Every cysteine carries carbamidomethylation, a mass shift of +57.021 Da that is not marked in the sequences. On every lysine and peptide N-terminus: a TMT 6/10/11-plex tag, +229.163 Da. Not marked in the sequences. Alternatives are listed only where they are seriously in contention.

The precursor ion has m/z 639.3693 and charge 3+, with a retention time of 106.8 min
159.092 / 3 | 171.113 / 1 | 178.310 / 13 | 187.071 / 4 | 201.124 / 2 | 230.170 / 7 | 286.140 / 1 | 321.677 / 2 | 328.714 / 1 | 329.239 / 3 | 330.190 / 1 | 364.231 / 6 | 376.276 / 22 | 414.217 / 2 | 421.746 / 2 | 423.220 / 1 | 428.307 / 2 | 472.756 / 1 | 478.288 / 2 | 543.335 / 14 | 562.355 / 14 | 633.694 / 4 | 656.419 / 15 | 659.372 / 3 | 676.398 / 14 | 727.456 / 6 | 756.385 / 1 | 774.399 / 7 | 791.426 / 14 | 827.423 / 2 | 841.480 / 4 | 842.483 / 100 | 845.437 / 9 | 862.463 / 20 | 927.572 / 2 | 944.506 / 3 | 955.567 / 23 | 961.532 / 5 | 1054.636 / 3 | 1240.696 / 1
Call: VVDLADIVAN[Deamidated]NWK (98%)
PTMs: deamidation on N10 | Elemental formula: C82[13C]8H144N18[15N]2O25 | Theoretical neutral mass: 1915.0821 Da | Share of listed intensity explained: 89% | Bond coverage: 12 of 12 | Measured neutral mass: 1915.086 Da | Residues whose order the peaks leave open: none
Fragment assignments: {"y1+": 376.28, "y2+": 562.36, "y3+": 676.40, "y4+": 791.43, "y5+": 862.46, "y6+": 961.53, "b1+": 329.24, "b2+": 428.31, "b3+": 543.34, "b4+": 656.42, "b5+": 727.46, "b6+": 842.48, "b7+": 955.57, "b8+": 1054.64, "b10+": 1240.70, "y3-NH3+": 659.37, "y3-NH3++": 330.19, "y4-NH3+": 774.40, "y5-NH3+": 845.44, "y5-NH3++": 423.22, "y6-NH3+": 944.51, "y6-NH3++": 472.76, "a7+": 927.57, "p-NH3+++": 633.69, "VA internal": 171.11, "AD internal": 187.07, "VAN[Deamidated] internal": 286.14, "immonium W": 159.09, "whole tag": 230.17}

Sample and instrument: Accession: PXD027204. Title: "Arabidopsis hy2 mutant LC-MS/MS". Sample origin: Arabidopsis thaliana. Sample conditions: strain: Col-4; material: seedlings; genotype: wild type; medium: half-strength Murashige and Skoog, 1% sucrose, agar; fraction: 5. Enzyme used for proteolysis: trypsin. Recorded with HCD fragmentation (instrument: Orbitrap Fusion Lumos).